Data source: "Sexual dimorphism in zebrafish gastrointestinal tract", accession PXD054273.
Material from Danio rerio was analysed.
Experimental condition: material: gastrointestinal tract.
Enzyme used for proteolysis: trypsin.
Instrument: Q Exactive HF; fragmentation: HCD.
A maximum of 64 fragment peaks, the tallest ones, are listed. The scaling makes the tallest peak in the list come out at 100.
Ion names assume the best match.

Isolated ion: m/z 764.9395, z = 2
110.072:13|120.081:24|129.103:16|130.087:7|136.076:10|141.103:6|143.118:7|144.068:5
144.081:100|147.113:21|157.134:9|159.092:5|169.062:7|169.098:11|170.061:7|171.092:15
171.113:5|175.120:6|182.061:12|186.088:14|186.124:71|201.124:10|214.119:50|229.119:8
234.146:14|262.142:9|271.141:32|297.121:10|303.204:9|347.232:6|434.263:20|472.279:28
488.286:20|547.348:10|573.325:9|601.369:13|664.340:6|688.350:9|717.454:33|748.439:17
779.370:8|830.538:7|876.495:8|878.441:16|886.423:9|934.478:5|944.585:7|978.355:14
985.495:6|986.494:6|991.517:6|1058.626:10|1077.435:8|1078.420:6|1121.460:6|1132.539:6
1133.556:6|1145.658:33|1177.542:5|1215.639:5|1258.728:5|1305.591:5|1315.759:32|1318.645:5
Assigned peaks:
y1+	147.113
y2+	234.146
y3+	347.232
y4+	434.263
y5+	547.348
y7+	717.454
y8+	830.538
y9+	944.585
y10+	1058.626
y11+	1145.658
y13+	1315.759
b2+	214.119
b3+	271.141
y1-H2O+	129.103
y1-NH3+	130.087
a2+	186.124
int(GL-CO)	143.118
int(GL)	171.113
int(LS)	201.124
Sequence: NVGLSNNIGLISLSK
Estimated confidence: 0.99
PTMs: none
Share of listed intensity explained: 43%
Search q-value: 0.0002
Protein match: trypsin (LOC137489056, A0AB32TCW8)
Protein positions: 120-134
Protein's organism: Danio rerio
Measured neutral mass: 1527.864 Da
Residues whose order the peaks leave open: N1-V2, G9-L10